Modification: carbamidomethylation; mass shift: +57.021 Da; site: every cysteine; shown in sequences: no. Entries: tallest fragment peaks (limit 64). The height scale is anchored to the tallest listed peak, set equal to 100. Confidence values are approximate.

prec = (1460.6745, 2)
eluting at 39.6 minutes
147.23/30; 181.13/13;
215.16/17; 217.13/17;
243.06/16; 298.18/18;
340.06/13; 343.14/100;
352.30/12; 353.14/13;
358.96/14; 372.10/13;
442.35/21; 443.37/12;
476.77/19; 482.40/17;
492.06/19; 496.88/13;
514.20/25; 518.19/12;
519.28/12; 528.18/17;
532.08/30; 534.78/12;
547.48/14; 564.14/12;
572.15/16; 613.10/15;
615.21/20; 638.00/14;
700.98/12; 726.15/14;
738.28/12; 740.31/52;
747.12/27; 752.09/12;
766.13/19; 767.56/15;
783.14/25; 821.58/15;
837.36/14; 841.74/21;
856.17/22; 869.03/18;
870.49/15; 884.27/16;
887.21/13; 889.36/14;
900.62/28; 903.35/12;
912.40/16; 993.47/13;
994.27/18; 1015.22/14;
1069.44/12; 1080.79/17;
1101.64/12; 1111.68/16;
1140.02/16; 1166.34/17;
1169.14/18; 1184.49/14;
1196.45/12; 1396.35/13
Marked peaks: 147.23 -> y1 +K, 343.14 -> y3 +PV, 442.35 -> y4 +V, 740.31 -> y7 +PNS, 243.06 -> b2 +IE, 372.10 -> b3 +E, 870.49 -> y8-NH3, 215.16 -> a2
Proposed peptide: IEELCTGAAYCQFMDMLFPNSVPVK
Assignment confidence: 0.90
Calculated monoisotopic mass: 2919.3315 Da
Precursor error: +1.0 ppm
Share of listed intensity explained: 23%
Backbone bonds with an ion: 6 of 24
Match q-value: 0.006

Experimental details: Species listed for the study: Drosophila melanogaster and Homo sapiens. Cleavage enzyme: trypsin. Spectrometer: Orbitrap Fusion. The fragment scans are low resolution (about ±0.5 m/z).